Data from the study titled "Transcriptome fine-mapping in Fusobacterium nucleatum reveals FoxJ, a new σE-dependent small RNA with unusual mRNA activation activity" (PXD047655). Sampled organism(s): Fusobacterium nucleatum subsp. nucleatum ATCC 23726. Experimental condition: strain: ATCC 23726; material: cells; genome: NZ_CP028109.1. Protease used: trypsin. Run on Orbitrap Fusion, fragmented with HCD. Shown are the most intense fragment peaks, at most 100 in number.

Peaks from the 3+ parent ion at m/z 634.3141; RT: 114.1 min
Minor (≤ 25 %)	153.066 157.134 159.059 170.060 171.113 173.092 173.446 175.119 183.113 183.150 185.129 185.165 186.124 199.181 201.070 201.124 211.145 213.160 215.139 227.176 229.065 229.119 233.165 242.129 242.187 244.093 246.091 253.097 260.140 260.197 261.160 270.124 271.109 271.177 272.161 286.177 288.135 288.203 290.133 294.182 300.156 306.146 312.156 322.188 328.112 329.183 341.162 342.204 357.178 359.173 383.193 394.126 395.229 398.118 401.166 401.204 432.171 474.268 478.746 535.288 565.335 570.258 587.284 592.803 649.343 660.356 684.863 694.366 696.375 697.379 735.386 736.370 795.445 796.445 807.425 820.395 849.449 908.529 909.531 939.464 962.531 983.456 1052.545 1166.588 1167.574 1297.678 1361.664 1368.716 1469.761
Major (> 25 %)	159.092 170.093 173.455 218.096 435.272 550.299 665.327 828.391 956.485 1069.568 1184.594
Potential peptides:
  NMWTALDIKYDDFIR: secure
Chemical formula: C87H129N21O25S
Calculated mass: 1899.9189 Da
Precursor mass error: +0.8 ppm
Bond coverage: 13 of 14
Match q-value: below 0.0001
Taxon: Fusobacterium nucleatum
Neutral mass: 1899.920 Da
Residues the ladder does not order: N1-M2
Peaks accounted for: 175.12: y1 | 288.20: y2 | 435.27: y3 | 550.30: y4 | 665.33: y5 | 828.39: y6 | 956.49: y7 | 478.75: y7(2+) | 1069.57: y8 | 535.29: y8(2+) | 1184.59: y9 | 592.80: y9(2+) | 1297.68: y10 | 649.34: y10(2+) | 1368.72: y11 | 684.86: y11(2+) | 1469.76: y12 | 735.39: y12(2+) | 246.09: b2 | 432.17: b3 | 271.18: y2-17 | 939.46: y7-17 | 1052.55: y8-17 | 1166.59: y9-18 | 1167.57: y9-17 | 229.07: b2-17 | 218.10: a2 | 157.13: int(AL-28) | 173.09: int(TA) | 185.13: int(AL) | 201.12: int(LD-28) | 229.12: int(LD) | 233.17: int(FI-28) | 242.19: int(IK) | 260.14: int(WT-28) | 261.16: int(FI) | 270.12: int(WT-18) | 286.18: int(TAL) | 288.14: int(WT) | 300.16: int(ALD) | 341.16: int(WTA-18) | 342.20: int(LDI) | 359.17: int(WTA) | 394.13: int(YDD) | 401.20: int(TALD) | 159.09: Imm-W